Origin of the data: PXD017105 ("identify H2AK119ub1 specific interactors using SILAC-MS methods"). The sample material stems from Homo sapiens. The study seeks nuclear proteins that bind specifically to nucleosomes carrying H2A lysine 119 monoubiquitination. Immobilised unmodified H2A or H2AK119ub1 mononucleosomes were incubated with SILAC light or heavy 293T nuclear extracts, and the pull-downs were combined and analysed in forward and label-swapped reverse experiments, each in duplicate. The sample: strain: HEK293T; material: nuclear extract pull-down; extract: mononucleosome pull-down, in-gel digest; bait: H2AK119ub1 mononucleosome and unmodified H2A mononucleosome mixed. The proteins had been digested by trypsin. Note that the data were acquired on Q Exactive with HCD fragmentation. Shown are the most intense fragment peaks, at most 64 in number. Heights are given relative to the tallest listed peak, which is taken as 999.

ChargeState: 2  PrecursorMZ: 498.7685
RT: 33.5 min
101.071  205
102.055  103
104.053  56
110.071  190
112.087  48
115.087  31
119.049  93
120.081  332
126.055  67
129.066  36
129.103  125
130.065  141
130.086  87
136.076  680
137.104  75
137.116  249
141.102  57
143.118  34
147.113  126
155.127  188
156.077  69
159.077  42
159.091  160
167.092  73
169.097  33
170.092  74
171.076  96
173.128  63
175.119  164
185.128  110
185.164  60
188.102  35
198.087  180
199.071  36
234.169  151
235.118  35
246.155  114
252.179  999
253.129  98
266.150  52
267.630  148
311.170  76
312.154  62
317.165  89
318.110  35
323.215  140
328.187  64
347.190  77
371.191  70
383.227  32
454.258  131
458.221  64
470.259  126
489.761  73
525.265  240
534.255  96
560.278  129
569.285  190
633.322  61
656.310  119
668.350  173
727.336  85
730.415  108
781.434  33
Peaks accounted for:
155.127 y1 +K(+8)
252.179 y2 +P
323.215 y3 +A
454.258 y4 +M
569.285 y5 +D
668.350 y6 +V
781.434 y7 +L
137.116 y1-H2O
234.169 y2-H2O
198.087 b2-H2O
199.071 b2-NH3
311.170 b3-H2O
312.154 b3-NH3
525.265 b5-H2O
656.310 b6-H2O
727.336 b7-H2O
101.071 a1
188.102 a2
489.761 precursor-H2O^2
318.110 int DMA
328.187 int LVD
104.053 imm(M)
Likeliest peptide: QSLVDMAPK(+8)
Certainty: 0.99
Next best: none found
PTMs: a heavy SILAC label on K9
Theoretical neutral mass: 995.5201 Da
Intensity explained: 44%
Bonds covered: 7 of 8
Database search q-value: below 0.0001
Source protein: DNA-directed RNA polymerases I, II, and III subunit RPABC1 (POLR2E, P19388)
Location: 116-124
Species: Homo sapiens
Stretches of unproven order: Q1-S2